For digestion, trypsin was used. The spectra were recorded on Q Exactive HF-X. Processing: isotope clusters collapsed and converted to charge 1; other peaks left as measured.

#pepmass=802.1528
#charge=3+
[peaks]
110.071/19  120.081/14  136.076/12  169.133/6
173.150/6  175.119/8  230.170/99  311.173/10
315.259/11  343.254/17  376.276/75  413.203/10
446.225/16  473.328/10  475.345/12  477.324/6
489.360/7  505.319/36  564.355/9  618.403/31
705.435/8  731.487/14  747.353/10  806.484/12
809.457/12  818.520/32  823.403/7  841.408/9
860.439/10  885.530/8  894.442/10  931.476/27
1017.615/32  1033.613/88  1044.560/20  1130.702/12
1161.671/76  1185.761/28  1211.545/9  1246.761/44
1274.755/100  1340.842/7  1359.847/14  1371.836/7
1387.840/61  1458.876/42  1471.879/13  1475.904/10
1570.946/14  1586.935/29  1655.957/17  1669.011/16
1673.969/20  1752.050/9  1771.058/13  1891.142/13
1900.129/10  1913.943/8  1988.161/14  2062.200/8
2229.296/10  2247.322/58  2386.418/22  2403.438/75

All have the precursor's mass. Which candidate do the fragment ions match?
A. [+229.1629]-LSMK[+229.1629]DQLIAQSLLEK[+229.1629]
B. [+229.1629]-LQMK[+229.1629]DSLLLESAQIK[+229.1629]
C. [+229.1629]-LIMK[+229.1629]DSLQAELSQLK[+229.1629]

[+229.1629]-LSMK[+229.1629]DQLIAQSLLEK[+229.1629], listed as A. Per candidate, the matched b and y ions number 18 for A, 9 for B and 7 for C.

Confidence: almost certain, 99%
Labelled peaks: whole tag 230.170, a1 315.259, b1 343.254, y1 376.276, y2 505.319, y3 618.403, y4 731.487, y5 818.520, y7 1017.615, b5 1033.613, y8 1130.702, b6 1161.671, a7 1246.761, b7 1274.755, a8 1359.847, y10 1371.836, b8 1387.840, b9 1458.876, b10 1586.935, b11-18 1655.957, b11 1673.969, b13 1900.129, y14 2062.200